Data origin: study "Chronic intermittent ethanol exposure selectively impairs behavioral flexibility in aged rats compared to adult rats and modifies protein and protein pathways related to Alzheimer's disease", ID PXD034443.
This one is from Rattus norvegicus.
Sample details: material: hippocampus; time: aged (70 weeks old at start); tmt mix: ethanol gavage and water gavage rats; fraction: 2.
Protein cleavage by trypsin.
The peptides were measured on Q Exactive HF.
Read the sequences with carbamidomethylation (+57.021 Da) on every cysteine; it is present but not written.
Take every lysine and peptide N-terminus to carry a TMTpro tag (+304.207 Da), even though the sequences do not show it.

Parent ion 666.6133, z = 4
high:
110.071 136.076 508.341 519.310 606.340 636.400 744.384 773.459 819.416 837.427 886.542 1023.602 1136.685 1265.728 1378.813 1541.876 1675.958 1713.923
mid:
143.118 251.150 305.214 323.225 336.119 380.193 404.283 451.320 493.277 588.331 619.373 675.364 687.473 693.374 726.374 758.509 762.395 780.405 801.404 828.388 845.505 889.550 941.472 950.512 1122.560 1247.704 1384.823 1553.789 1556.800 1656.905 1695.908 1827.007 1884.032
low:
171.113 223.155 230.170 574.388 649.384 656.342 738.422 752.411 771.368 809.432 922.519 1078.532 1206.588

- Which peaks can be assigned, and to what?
  451.320: y(1) +K, 508.341: y(2) +G, 636.400: y(3) +Q, 773.459: y(4) +H, 886.542: y(5) +I, 1023.602: y(6) +H, 1136.685: y(7) +L, 1265.728: y(8) +E, 1378.813: y(9) +L, 1541.876: y(10) +Y, 1656.905: y(11) +D, 1713.923: y(12) +G, 1827.007: y(13) +L, 1884.032: y(14) +G, 404.283: b(1) +V, 519.310: b(2) +D, 606.340: b(3) +S, 693.374: b(4) +S, 780.405: b(5) +S, 837.427: b(6) +G, 950.512: b(7) +L, 1122.560: b(9) +GD, 619.373: y(3)-NH3, 1695.908: y(12)-H2O, 588.331: b(3)-H2O, 675.364: b(4)-H2O, 762.395: b(5)-H2O, 819.416: b(6)-H2O, 752.411: a(5), 809.432: a(6), 922.519: a(7), 143.118: int(GL-CO), 171.113: int(GL), 223.155: int(LH-CO), 251.150: int(LH), 336.119: int(GDY), 380.193: int(ELH), 493.277: int(LELH), 110.071: imm H, 136.076: imm Y, 305.214: cleaved tag

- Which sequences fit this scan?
  VDSSSGLGDYLELHIHQGK, probability 99%

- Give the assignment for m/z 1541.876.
  At m/z 1541.876 the ion is y(10), which denotes the last 10 residues (YLELHIHQGK), charge 1+.

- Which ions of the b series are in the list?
  b1, b2, b3, b4, b5, b6, b7 and b9.

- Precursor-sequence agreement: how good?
  We calculate m/z 666.6126, so the error is +1.1 ppm.

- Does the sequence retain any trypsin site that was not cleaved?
  No missed sites.